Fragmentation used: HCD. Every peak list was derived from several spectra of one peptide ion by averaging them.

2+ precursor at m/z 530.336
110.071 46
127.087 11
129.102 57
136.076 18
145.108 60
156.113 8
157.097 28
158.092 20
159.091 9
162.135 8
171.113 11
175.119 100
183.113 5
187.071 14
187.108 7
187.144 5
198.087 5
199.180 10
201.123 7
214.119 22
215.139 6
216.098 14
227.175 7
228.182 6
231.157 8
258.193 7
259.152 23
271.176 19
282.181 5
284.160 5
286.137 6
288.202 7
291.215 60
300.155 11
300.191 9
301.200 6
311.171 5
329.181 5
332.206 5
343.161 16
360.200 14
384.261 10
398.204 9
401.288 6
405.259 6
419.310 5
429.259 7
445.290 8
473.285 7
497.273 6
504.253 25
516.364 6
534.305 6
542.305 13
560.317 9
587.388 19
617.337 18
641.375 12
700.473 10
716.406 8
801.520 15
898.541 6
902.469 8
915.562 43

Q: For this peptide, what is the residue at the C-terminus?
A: The residue is arginine (R).

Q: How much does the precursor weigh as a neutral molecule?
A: With 1.00728 as the proton mass, (m/z − 1.00728) × 2 = 1058.657 Da.

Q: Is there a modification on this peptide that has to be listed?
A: Yes, an iTRAQ 4-plex tag on the N-terminus.

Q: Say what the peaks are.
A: [(175.119, "y1 +R"), (288.202, "y2 +L"), (401.288, "y3 +L"), (587.388, "y5 +SV"), (700.473, "y6 +I"), (801.520, "y7 +T"), (259.152, "b1 +[iTRAQ4plex]-N"), (360.200, "b2 +T"), (473.285, "b3 +I"), (560.317, "b4 +S"), (158.092, "y1-NH3"), (271.176, "y2-NH3"), (384.261, "y3-NH3"), (542.305, "b4-H2O"), (641.375, "b5-H2O"), (231.157, "a1"), (332.206, "a2"), (445.290, "a3"), (282.181, "ISV-H2O internal"), (300.191, "ISV internal"), (145.108, "whole tag")]

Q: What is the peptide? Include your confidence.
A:
1) [iTRAQ4plex]-NTISVLLR (0.99)

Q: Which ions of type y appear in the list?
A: y1, y2, y3, y5, y6 and y7.

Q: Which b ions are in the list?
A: b1, b2, b3 and b4.